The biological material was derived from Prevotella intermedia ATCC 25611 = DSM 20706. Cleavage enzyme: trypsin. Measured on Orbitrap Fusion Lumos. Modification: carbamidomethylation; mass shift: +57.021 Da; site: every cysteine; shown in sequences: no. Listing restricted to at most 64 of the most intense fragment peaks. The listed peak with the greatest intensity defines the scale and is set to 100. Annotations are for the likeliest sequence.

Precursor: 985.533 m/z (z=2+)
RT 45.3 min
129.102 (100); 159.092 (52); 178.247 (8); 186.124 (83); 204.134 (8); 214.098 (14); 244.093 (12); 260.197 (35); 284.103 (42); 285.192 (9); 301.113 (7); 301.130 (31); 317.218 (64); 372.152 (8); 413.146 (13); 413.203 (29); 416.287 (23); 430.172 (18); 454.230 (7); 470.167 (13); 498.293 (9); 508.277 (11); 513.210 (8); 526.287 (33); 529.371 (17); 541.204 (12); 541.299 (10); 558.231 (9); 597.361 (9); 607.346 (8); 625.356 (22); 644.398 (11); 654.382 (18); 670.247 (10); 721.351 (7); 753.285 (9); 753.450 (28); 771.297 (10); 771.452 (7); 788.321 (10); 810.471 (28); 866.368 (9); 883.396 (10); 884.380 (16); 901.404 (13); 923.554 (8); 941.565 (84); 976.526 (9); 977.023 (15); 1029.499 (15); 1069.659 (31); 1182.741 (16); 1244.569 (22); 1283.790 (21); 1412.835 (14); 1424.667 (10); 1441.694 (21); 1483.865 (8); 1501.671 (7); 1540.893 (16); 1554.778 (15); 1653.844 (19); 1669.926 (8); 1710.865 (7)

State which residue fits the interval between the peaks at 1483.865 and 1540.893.
A residue mass of 57.021, that of glycine (G), matches the observed gap of 57.028.

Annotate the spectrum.
260.20: y2 +KI
317.22: y3 +G
416.29: y4 +V
529.37: y5 +L
644.40: y6 +D
941.57: y9 +PSI
1069.66: y10 +K
1182.74: y11 +L
1283.79: y12 +T
1412.84: y13 +E
1483.87: y14 +A
1540.89: y15 +G
1669.93: y16 +E
301.13: b2 +WN
430.17: b3 +E
558.23: b5 +GA
788.32: b7 +ET
901.40: b8 +L
1029.50: b9 +K
1441.69: b13
721.35: b13 2+
1554.78: b14 +L
1653.84: b15 +V
1710.87: b16 +G
923.55: y9-H2O
284.10: b2-NH3
413.15: b3-NH3
470.17: b4-NH3
541.20: b5-NH3
670.25: b6-NH3
771.30: b7-NH3
883.40: b8-H2O
884.38: b8-NH3
1424.67: b13-NH3
976.53: precursor-H2O 2+
977.02: precursor-NH3 2+
186.12: internal GK
244.09: internal NE
285.19: internal VGK
301.11: internal NEG
372.15: internal NEGA
413.20: internal PSID
526.29: internal PSIDL
625.36: internal PSIDLV
159.09: imm. W

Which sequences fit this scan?
WNEGAETLKPSIDLVGKI [secure, 99%]

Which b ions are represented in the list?
b2, b3, b5, b7, b8, b9, b13, b14, b15 and b16.

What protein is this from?
Alkyl hydroperoxide reductase C (ahpC, A0A0H5B3W0), residues 171 to 188.